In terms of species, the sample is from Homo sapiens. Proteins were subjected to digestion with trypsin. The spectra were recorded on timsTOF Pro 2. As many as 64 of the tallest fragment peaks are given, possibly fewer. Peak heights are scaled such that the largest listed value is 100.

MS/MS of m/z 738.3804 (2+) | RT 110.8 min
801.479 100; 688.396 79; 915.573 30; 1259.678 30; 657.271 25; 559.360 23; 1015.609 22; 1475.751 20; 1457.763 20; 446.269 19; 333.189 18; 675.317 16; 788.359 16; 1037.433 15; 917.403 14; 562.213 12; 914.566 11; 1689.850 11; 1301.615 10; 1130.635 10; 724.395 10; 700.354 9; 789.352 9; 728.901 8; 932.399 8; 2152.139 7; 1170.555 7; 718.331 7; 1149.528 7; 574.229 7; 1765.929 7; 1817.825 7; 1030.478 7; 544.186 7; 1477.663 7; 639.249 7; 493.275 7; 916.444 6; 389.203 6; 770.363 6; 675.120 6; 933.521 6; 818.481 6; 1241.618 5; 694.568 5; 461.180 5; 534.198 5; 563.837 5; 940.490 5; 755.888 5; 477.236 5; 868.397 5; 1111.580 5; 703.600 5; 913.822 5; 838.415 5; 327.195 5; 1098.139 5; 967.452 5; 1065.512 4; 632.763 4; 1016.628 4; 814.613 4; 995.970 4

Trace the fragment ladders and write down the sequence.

The 2+ precursor at m/z 738.3804 corresponds to a neutral mass of 1474.746 Da.

Beginning at water plus a proton (19.018), read the y ions from the C-terminus:
y(n) 333.189: +314.171 = a gap (could be K + W, in either order)
y(n) 446.269: +113.080 = L/I
y(n) 559.360: +113.091 = L/I
y(n) 688.396: +129.036 = E
y(n) 801.479: +113.083 = L/I
y(n) 914.566: +113.087 = L/I
y(n) 1015.609: +101.043 = T
y(n) 1130.635: +115.026 = D
y(n) 1259.678: +129.043 = E
Mass difference, last y ion to MH+: 216.08 = a gap (could be C + L/I, or D + T, or E + S, in either order)

The b ions, taken from the N-terminus, build up from a proton (1.007):
b(n) 788.359: +787.352 = a gap, not read here
b(n) 917.403: +129.044 = E
b(n) 1030.478: +113.075 = L/I

That gives {216.08}EDTLLELL{314.171}; these steps do not settle the rest. Leu and Ile weigh the same, so both are written L.

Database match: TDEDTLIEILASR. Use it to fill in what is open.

TD accounts for the 216.08 gap (calc. 216.075).
ASR accounts for the 314.171 gap (calc. 314.170).
Calculated mass 1474.752 Da; observed 1474.746 Da.

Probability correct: 99%
Peaks accounted for: 333.189 is y3 +ASR, 446.269 is y4 +L, 559.360 is y5 +I, 688.396 is y6 +E, 801.479 is y7 +I, 914.566 is y8 +L, 1015.609 is y9 +T, 1130.635 is y10 +D, 1259.678 is y11 +E, 788.359 is b7, 917.403 is b8 +E, 1030.478 is b9 +I, 544.186 is b5-H2O, 657.271 is b6-H2O, 770.363 is b7-H2O, 1475.751 is p